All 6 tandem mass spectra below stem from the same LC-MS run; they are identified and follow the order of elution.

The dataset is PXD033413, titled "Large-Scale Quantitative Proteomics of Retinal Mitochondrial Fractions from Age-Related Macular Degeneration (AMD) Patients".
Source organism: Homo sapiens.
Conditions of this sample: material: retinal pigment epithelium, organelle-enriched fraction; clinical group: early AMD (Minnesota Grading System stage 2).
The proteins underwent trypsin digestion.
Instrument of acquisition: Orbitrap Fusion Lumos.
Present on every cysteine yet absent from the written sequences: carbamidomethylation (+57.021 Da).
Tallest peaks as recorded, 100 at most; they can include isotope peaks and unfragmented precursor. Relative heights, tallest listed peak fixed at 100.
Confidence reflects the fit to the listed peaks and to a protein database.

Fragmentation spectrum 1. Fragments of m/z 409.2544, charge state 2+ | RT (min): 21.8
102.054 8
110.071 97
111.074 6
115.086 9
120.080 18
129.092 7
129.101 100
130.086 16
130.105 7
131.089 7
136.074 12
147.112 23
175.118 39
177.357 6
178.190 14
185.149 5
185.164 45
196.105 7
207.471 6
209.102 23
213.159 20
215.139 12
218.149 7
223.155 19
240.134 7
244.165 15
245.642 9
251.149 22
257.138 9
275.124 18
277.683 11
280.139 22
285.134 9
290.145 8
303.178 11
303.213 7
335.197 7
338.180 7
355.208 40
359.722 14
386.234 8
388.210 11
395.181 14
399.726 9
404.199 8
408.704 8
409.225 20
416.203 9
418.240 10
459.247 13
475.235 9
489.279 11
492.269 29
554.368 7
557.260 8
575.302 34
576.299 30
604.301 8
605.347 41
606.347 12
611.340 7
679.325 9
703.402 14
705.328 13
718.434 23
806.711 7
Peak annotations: 147.112 y1 +K, 218.149 y2 +A, 355.208 y3 +H, 492.269 y4 +H, 605.347 y5 +L, 303.178 y5^2, 718.434 y6 +L, 359.722 y6^2, 213.159 b2 +VL, 129.101 y1-H2O, 130.086 y1-NH3, 338.180 y3-NH3, 475.235 y4-NH3, 185.164 a2, 388.210 internal-LHH, 459.247 internal-LHHA, 110.071 Imm-H, 111.074 Imm-H M+1, 130.105 y1-H2O M+1, 606.347 y5 M+1
Suggested sequence: VLLHHAK
How sure: near certain, 99%
Calculated mass: 816.4970 Da; Source protein: Patatin-like phospholipase domain-containing protein 6 (PNPLA6, Q8IY17); Measured neutral mass: 816.494 Da

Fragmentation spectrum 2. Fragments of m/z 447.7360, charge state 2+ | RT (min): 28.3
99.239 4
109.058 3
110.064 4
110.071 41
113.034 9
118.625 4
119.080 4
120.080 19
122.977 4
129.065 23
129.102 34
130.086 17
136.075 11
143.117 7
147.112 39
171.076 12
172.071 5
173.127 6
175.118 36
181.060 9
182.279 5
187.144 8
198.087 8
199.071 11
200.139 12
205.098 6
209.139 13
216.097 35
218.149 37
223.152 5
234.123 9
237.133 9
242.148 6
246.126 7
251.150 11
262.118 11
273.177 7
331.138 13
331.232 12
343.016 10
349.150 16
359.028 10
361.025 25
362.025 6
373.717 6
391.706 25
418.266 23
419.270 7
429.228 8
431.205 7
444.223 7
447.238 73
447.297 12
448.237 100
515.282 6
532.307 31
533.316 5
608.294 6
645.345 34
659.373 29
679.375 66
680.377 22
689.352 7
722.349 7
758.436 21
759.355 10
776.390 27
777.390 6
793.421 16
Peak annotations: 147.112 y1 +K, 218.149 y2 +A, 331.232 y3 +I, 418.266 y4 +S, 532.307 y5 +N, 679.375 y6 +F, 793.421 y7 +N, 216.097 b2 +TN, 129.102 y1-H2O, 130.086 y1-NH3, 200.139 y2-H2O, 515.282 y5-NH3, 776.390 y7-NH3, 198.087 b2-H2O, 199.071 b2-NH3, 331.138 internal-FNS-H2O, 349.150 internal-FNS, 120.080 Imm-F, 419.270 y4 M+1, 680.377 y6 M+1, 777.390 y7-NH3 M+1
Suggested sequence: TNFNSIAK
How sure: near certain, 99%
Calculated mass: 893.4607 Da; Source protein: sn-1-specific diacylglycerol lipase ABHD11 (ABHD11, Q8NFV4); Measured neutral mass: 893.457 Da

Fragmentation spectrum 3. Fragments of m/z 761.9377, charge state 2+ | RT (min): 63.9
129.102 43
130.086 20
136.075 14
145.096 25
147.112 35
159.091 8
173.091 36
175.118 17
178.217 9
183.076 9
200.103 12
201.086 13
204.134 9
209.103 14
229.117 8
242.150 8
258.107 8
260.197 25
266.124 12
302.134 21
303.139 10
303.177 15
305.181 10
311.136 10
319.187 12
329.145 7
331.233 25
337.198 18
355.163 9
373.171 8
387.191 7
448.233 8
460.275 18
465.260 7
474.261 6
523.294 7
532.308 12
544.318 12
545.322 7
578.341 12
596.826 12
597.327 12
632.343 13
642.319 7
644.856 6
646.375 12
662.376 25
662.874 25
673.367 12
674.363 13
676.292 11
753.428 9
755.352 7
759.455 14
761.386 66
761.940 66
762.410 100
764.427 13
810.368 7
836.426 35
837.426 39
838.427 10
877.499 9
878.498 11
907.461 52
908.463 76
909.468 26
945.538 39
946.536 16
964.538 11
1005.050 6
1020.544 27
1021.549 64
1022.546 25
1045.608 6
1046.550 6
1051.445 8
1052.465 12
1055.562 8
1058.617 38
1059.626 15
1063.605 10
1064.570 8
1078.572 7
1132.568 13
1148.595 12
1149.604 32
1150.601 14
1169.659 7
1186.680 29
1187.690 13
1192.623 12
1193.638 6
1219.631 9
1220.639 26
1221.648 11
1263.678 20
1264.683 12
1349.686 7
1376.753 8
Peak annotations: 147.112 y1 +K, 260.197 y2 +L, 331.233 y3 +A, 460.275 y4 +E, 646.375 y6 +SV, 759.455 y7 +L, 945.538 y8 +W, 1058.617 y9 +L, 1186.680 y10 +Q, 662.376 y11^2 +H, 337.198 b3 +KAH, 465.260 b4 +Q, 578.341 b5 +L, 764.427 b6 +W, 877.499 b7 +L, 964.538 b8 +S, 1063.605 b9 +V, 532.308 b9^2, 596.826 b10^2 +E, 1263.678 b11 +A, 632.343 b11^2, 1376.753 b12 +L, 129.102 y1-H2O, 130.086 y1-NH3, 1169.659 y10-NH3, 319.187 b3-H2O, 448.233 b4-NH3, 474.261 b8-NH3^2, 1045.608 b9-H2O, 523.294 b9-H2O^2, 753.428 prec-NH3^2, 761.940 prec^2, 159.091 Imm-W, 597.327 b10^2 M+1, 662.874 y11^2 M+1, 946.536 y8 M+1, 1059.626 y9 M+1, 1187.690 y10 M+1, 1264.683 b11 M+1
Suggested sequence: KAHQLWLSVEALK
How sure: near certain, 99%
Calculated mass: 1521.8667 Da; Source protein: MICOS complex subunit MIC60 (IMMT, Q16891); Measured neutral mass: 1521.861 Da
Probably co-isolated: TAEAQLAYELQGAR, 2+, precursor 760.89. Ions: 173.091 b2, 175.118 y1, 302.134 b3, 303.177 y3, 373.171 b4, 544.318 y5, 836.426 y7, 907.461 y8, 1020.544 y9, 1148.595 y10

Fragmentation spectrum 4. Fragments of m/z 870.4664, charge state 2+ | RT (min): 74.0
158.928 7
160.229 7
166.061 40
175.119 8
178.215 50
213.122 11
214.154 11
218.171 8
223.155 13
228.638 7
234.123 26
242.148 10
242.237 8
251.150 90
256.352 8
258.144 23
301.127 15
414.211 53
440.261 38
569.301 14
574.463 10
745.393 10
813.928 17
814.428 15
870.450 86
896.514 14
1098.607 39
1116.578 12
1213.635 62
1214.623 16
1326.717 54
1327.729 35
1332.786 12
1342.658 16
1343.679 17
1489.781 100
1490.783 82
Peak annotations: 175.119 y1 +R, 440.261 y4 +PAP, 569.301 y5 +E, 896.514 y8 +TLI, 1098.607 y10 +TT, 1213.635 y11 +D, 1326.717 y12 +L, 1489.781 y13 +Y, 745.393 y13^2, 813.928 y14^2 +H, 251.150 b2 +IH, 414.211 b3 +Y, 223.155 a2, 301.127 internal-HY, 814.428 y14^2 M+1, 1327.729 y12 M+1, 1490.783 y13 M+1
Suggested sequence: IHYLDTTTLIEPAPR
How sure: near certain, 99%
Calculated mass: 1738.9254 Da; Source protein: Crk-like protein (CRKL, P46109); Measured neutral mass: 1738.918 Da

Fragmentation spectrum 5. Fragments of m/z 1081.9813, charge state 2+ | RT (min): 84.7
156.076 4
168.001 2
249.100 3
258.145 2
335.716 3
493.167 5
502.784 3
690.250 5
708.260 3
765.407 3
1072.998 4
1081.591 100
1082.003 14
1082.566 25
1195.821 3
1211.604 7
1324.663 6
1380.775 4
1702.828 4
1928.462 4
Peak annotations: 1211.604 y10, 1324.663 y11 +I, 249.100 b2 +[Gln->pyro-Glu]-QH, 493.167 b4 +ED, 708.260 b6 +QS, 258.145 y2-H2O, 690.250 b6-H2O, 1072.998 prec-H2O^2
Suggested sequence: [Gln->pyro-Glu]-QHEDQSMIGHLQEELEEK
How sure: very likely, 90%
Calculated mass: 2161.9586 Da; Source protein: Golgin subfamily A member 4 (GOLGA4, Q13439); Measured neutral mass: 2161.948 Da

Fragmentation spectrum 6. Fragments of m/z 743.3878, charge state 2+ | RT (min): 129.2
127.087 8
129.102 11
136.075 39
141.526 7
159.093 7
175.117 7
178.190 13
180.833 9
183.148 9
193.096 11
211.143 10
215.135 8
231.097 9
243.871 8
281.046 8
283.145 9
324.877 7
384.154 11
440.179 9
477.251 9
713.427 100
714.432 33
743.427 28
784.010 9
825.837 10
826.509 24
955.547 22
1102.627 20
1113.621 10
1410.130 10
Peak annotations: 175.117 y1 +R, 713.427 y7, 826.509 y8 +I, 955.547 y9 +E, 1102.627 y10 +F, 384.154 b3 +GYY, 193.096 a2, 183.148 internal-IP-CO, 211.143 internal-IP, 440.179 internal-YFE, 136.075 Imm-Y, 714.432 y7 M+1
Suggested sequence: GYYFEIPSIGAIR
How sure: very likely, 90%
Calculated mass: 1484.7664 Da; Source protein: Voltage-dependent calcium channel subunit alpha-2/delta-2 (CACNA2D2, Q9NY47); Measured neutral mass: 1484.761 Da